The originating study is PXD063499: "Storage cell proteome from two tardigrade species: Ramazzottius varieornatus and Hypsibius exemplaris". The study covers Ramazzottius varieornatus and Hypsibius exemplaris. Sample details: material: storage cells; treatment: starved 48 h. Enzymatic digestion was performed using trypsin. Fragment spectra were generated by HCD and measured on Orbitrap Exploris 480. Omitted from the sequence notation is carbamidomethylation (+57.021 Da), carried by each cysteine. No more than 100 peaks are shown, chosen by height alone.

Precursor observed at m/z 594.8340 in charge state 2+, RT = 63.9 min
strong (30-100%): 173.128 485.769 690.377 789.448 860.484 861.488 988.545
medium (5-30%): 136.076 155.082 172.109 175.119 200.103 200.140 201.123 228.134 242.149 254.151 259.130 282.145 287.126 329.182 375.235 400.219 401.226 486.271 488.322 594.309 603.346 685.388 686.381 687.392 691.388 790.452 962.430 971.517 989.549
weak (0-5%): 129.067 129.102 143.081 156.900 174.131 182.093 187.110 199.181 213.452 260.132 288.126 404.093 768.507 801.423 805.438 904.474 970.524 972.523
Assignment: SLQAVSDITVR
Conf.: high
Close rivals: none close
Chemical formula: C50H89N15O18
Monoisotopic mass: 1187.6510 Da
Precursor mass error: +2.1 ppm
Cleavages seen: 8 of 10
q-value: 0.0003
Taxon: Ramazzottius varieornatus
Neutral mass: 1187.653 Da
Residues the ladder does not order: S1-L2, T9-V10
Ions assigned:
175.119 y1
375.235 y3
488.322 y4
603.346 y5
690.377 y6
789.448 y7
860.484 y8
988.545 y9
201.123 b2
329.182 b3
400.219 b4
970.524 y9-H2O
971.517 y9-NH3
485.769 y9-H2O(2+)
173.128 a2
172.109 int. QA-CO
187.110 int. VS
200.103 int. QA
242.149 int. LQ
174.131 a2 iso1
401.226 b4 iso1
486.271 y9-H2O(2+) iso1
790.452 y7 iso1
861.488 y8 iso1
972.523 y9-NH3 iso1
989.549 y9 iso1